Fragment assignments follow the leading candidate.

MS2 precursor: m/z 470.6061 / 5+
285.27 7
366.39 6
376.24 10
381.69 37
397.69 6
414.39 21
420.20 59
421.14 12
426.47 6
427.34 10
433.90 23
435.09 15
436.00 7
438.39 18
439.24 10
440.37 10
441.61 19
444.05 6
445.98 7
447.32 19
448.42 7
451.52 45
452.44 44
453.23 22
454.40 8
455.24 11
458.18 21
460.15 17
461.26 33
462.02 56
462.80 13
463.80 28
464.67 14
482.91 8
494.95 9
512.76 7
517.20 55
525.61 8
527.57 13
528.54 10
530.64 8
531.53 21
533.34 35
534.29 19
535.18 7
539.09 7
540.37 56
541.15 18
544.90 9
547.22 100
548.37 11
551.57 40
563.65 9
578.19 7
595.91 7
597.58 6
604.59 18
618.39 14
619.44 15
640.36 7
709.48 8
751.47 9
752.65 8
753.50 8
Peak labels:
547.22 → y4
420.20 → y10+++
540.37 → b13+++
381.69 → y9+++
618.39 → y5
548.37 → y4 M+1
751.47 → y12++ or b6
285.27 → b2
366.39 → y6++
Proposed sequence: FHAHEEPEDDHHHLADQER
Chance of being right: 99%
Modified residues: none; Calculated mass: 2347.9955 Da; Explained intensity: 25%; Backbone bonds with an ion: 6 of 18; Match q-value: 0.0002; From protein: Uncharacterized protein (SELMODRAFT_410905, D8RG88); Residues: 119-137; Species: Selaginella moellendorffii; Neutral mass: 2347.994 Da

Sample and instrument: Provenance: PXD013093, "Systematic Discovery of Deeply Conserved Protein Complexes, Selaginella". Derived from Selaginella moellendorffii. Sample details: run type: fraction series; material: green tissue; extract: native protein extract, size exclusion chromatography; fraction: SEC fraction 05. The peptides come from proteins digested with trypsin. Acquisition was done on Orbitrap Fusion Lumos. Fragment masses are of low resolution, good to about 0.5 m/z.